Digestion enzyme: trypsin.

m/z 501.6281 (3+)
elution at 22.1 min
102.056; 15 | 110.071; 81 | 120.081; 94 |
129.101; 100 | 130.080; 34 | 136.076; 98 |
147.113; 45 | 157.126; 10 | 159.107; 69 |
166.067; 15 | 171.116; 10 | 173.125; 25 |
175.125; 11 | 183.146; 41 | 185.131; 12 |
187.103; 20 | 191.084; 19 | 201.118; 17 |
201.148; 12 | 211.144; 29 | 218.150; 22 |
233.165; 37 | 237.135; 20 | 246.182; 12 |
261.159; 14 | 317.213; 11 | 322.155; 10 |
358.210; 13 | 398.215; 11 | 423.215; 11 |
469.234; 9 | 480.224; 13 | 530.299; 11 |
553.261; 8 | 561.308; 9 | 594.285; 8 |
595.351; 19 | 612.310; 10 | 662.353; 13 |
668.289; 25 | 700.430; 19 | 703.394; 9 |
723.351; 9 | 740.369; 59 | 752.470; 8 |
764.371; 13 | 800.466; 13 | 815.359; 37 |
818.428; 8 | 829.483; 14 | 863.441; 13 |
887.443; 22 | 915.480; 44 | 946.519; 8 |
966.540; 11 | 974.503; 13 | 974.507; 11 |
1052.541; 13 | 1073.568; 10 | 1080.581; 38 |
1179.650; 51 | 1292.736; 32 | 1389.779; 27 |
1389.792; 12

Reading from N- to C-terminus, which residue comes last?
The residue is lysine (K).

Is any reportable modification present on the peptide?
The answer is no.

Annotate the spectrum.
{"y(1) +K": 147.113, "y(2) +A": 218.150, "y(3) +V": 317.213, "y(8)": 700.430, "y(9) +E": 829.483, "y(10) +H": 966.540, "y(12) +GG": 1080.581, "y(13) +V": 1179.650, "y(14) +L": 1292.736, "y(15) +P": 1389.779, "b(2) +LP": 211.144, "a(2)": 183.146, "immonium E": 102.056, "immonium H": 110.071}

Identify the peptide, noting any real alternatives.
LPLVGGHEGAGVVVAK (99%)

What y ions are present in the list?
y1, y2, y3, y8, y9, y10, y12, y13, y14 and y15.

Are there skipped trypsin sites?
No site was missed.